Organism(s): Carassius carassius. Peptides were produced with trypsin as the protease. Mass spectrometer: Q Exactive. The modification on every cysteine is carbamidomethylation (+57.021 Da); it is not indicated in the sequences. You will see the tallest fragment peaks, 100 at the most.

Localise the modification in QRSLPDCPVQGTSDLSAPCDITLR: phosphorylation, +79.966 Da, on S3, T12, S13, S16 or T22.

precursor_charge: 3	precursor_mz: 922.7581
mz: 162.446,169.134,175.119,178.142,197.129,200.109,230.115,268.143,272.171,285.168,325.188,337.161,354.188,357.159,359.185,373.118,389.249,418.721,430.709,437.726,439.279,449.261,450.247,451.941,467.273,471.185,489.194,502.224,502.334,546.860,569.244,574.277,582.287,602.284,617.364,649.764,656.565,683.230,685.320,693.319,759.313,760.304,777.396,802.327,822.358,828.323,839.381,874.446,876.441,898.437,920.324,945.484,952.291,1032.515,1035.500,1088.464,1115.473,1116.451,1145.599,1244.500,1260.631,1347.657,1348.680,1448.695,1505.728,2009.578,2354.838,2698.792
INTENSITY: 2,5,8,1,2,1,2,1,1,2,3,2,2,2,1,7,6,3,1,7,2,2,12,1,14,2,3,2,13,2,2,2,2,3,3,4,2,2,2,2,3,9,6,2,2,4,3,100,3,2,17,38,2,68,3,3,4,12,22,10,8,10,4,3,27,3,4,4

The modification is placed on S3, which gives QRS[Phospho]LPDCPVQGTSDLSAPCDITLR. The signal assigned to y_13 at 1448.695 and y_14 at 1505.728 is compatible with S3 and not with T12. Supporting ion data: y_12 at 1347.657, y_13 at 1448.695 and y_14 at 1505.728. Fit: S3, not S13. The fragment evidence, y_9 at 1032.515, y_10 at 1145.599 and y_14 at 1505.728, agrees with S3 but not with S16.

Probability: 0.99
Fragment assignments: 175.12 is y_1 +R | 389.25 is y_3 +TL | 502.33 is y_4 +I | 617.36 is y_5 +D | 777.40 is y_6 +C | 874.45 is y_7 +P | 437.73 is y_7 2+ | 945.48 is y_8 +A | 1032.52 is y_9 +S | 1145.60 is y_10 +L | 1260.63 is y_11 +D | 1347.66 is y_12 +S | 1448.70 is y_13 +T | 1505.73 is y_14 +G | 285.17 is b_2 +QR | 268.14 is b_2-NH3 | 354.19 is b_3-H3PO4 | 467.27 is b_4-H3PO4 | 759.31 is b_6-H2O | 760.30 is b_6-NH3 | 839.38 is b_7-H3PO4 | 1035.50 is b_9-H3PO4 | 1115.47 is b_9-H2O | 1116.45 is b_9-NH3 | 582.29 is b_10-H3PO4 2+ | 802.33 is b_14-H2O 2+ | 169.13 is int PV-CO | 197.13 is int PV | 325.19 is int PVQ | 357.16 is int CPV | 373.12 is int PDC